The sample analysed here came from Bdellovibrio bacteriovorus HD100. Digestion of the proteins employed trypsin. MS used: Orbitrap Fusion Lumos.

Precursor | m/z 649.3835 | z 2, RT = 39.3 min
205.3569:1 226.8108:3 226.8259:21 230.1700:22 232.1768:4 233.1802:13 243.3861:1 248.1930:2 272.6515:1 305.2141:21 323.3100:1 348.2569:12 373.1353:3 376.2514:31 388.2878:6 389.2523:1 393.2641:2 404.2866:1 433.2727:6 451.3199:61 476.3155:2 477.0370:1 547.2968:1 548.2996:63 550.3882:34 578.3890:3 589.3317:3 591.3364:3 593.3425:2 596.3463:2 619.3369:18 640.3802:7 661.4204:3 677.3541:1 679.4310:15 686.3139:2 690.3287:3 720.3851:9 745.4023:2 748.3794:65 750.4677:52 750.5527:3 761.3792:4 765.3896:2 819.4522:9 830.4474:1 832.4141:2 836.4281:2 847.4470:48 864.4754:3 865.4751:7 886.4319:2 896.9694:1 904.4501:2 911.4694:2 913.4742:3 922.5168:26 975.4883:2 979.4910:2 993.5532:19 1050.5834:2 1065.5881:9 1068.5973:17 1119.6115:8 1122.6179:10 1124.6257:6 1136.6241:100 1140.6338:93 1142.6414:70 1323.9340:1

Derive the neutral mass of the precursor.
1296.752 Da, the result of (m/z minus 1.00728) times 2.

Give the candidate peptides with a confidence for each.
[+304.2071]-AGDAEVK[+304.2071] (confident)

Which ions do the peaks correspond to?
cleaved tag 305.2141
a1 348.2569
internal-GDAE 373.1353
b1 376.2514
b2 433.2727
y1 451.3199
b3 548.2996
y2 550.3882
b4 619.3369
prec-18^2 640.3802
y3-18 661.4204
y3 679.4310
a5 720.3851
b5 748.3794
y4 750.4677
a6 819.4522
b6 847.4470
y6 922.5168

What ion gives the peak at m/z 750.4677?
m/z: 750.4677 | Ion: y4 | Description: the last 4 residues (AEVK), charge 1+